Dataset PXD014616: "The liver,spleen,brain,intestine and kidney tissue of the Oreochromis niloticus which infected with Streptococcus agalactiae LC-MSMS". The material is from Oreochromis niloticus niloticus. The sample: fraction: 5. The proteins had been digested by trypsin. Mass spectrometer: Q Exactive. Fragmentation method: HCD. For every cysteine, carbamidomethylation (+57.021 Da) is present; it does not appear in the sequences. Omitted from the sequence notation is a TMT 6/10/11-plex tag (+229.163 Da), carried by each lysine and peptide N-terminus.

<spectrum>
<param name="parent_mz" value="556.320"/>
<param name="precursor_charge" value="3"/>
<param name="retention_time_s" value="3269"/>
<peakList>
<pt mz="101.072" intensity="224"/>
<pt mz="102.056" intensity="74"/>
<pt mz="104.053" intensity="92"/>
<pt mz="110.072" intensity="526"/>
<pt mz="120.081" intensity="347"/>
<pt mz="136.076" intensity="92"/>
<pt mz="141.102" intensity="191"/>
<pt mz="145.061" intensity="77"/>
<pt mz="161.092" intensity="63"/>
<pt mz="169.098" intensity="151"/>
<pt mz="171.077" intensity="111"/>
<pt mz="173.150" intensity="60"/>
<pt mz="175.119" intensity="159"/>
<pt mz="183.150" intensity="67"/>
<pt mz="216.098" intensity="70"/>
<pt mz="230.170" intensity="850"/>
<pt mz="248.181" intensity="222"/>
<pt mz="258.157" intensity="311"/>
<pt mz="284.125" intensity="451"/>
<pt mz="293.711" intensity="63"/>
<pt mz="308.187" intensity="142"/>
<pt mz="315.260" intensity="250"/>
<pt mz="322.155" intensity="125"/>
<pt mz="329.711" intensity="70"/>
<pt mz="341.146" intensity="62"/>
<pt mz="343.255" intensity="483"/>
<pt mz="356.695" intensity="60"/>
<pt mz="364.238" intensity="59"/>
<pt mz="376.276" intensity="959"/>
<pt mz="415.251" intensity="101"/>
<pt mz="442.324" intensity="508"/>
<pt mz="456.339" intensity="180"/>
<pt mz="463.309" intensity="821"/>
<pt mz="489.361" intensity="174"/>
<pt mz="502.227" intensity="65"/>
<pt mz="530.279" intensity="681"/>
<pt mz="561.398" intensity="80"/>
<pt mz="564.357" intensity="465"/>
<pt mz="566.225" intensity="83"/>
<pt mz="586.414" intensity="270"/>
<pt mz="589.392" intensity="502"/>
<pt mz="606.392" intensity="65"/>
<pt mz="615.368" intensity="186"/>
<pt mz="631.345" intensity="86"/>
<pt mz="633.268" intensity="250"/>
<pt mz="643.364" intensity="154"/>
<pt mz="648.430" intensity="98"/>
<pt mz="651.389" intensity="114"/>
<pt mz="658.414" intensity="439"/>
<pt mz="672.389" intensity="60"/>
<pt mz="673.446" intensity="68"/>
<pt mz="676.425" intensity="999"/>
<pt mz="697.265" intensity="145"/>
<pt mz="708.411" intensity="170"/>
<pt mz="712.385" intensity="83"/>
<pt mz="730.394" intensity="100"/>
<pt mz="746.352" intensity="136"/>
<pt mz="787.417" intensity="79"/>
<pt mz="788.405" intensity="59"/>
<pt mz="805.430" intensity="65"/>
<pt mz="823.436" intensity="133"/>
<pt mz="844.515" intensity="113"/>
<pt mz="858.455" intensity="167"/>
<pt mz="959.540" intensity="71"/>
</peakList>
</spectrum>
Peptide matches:
1) IVFSPADGSTSK (99%)
PTMs: only the fixed ones; Elemental formula: C69[13C]8H125N15[15N]2O23; Theoretical neutral mass: 1665.9343 Da; Intensity explained: 59%; Bonds covered: 10 of 11; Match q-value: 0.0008; Source protein: Isocitrate dehydrogenase [NADP] (IDH2, A0A669CM66); Species: Oreochromis niloticus; Stretches of unproven order: P5-A6
Peak assignments:
m/z 676.425: b4
m/z 376.276: y1
m/z 230.170: tag ion
m/z 463.309: y2
m/z 442.324: b2
m/z 589.392: b3
m/z 343.255: b1
m/z 564.357: y3
m/z 284.125: internal PAD
m/z 658.414: b4-H2O
m/z 120.081: Imm-F
m/z 315.260: a1
m/z 141.102: internal PA-CO
m/z 708.411: y5
m/z 169.098: internal PA
m/z 823.436: y6
m/z 651.389: y4
m/z 844.515: b6
m/z 648.430: a4
m/z 561.398: a3
m/z 145.061: internal GS
m/z 959.540: b7
m/z 805.430: y6-H2O
m/z 341.146: internal PADG
Likely interfering peptide: GQDLSQIMEDM(ox)R (3+), giving y1 175.119, y2 322.155, b2 415.251, b3 530.279, y4 566.225, b4 643.364, y5 697.265, b5 730.394, b6 858.455